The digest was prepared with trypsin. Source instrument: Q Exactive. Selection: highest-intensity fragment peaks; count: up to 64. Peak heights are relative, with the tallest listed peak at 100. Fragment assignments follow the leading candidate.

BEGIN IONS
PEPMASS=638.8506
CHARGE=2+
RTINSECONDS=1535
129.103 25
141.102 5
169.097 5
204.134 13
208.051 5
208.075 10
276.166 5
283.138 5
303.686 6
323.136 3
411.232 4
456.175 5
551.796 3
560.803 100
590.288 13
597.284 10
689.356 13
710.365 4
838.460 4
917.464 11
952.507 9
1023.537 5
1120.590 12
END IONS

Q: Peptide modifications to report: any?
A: The answer is no.

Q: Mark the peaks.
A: 560.803: y(10)^2+; 129.103: a(2); 204.134: y(2); 1120.590: y(10); 597.284: y(5); 952.507: y(8); 141.102: int. PA-CO; 1023.537: y(9); 283.138: int. PAN; 169.097: int. PA; 710.365: y(6); 838.460: y(7); 411.232: int. PANK; 551.796: y(10)-H2O^2+

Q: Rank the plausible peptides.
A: GVPANKIYTEGK (secure)

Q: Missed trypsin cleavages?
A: No cut occurred after K6, so the count is 1.